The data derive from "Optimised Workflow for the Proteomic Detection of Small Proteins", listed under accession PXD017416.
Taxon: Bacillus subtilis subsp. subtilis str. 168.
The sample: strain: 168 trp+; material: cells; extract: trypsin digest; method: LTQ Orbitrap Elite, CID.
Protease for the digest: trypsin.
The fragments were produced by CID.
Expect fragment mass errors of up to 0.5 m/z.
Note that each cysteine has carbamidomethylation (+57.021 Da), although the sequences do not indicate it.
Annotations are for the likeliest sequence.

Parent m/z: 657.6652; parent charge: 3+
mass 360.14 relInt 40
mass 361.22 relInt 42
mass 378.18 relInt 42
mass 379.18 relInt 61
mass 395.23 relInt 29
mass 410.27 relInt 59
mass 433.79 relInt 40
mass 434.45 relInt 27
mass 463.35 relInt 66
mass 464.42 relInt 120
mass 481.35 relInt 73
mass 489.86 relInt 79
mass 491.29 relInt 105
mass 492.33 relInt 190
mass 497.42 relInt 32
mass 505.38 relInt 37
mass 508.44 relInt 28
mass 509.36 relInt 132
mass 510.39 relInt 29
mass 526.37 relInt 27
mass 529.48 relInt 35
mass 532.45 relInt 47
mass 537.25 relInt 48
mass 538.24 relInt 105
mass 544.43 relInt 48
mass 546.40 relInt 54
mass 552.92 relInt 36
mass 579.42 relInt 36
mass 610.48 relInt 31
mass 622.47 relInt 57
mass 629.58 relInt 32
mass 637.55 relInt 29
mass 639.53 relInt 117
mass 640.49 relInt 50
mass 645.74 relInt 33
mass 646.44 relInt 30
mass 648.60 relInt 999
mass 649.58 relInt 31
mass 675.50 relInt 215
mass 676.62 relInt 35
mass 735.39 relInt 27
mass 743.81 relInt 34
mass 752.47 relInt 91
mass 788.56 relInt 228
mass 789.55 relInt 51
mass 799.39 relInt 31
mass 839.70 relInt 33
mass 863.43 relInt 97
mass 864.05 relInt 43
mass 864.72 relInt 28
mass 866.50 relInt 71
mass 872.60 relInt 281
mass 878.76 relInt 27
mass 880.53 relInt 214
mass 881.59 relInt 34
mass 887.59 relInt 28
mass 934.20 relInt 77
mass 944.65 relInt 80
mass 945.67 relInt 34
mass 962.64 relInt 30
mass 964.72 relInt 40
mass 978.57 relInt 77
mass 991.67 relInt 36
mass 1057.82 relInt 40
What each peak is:
ion	m/z
y14++	872.60
y11++	675.50
y7+	880.53
y4-NH3+	491.29
y7-NH3+ or y14-H2O++	863.43
y6+	752.47
b8+	978.57
b5+	622.47
y7+ M+1	881.59
y8++	497.42
y3+	395.23
y5+	637.55
y4+	508.44
Best hit: NLEQHLNEIQDEITFK - 99%
PTMs: none; Calculated monoisotopic mass: 1969.9745 Da; Precursor mass error: -0.4 ppm; Share of listed intensity explained: 25%; Cleavages seen: 8 of 15; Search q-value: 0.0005; Protein: Coproporphyrin III ferrochelatase (cpfC, P32396); Protein positions: 66-81; Taxon: Bacillus subtilis; Measured neutral mass: 1969.974 Da; Peptide ends: one end was not made by the enzyme; Residues whose order the peaks leave open: N1-L2, E3-H5, L6-E8, T14-K16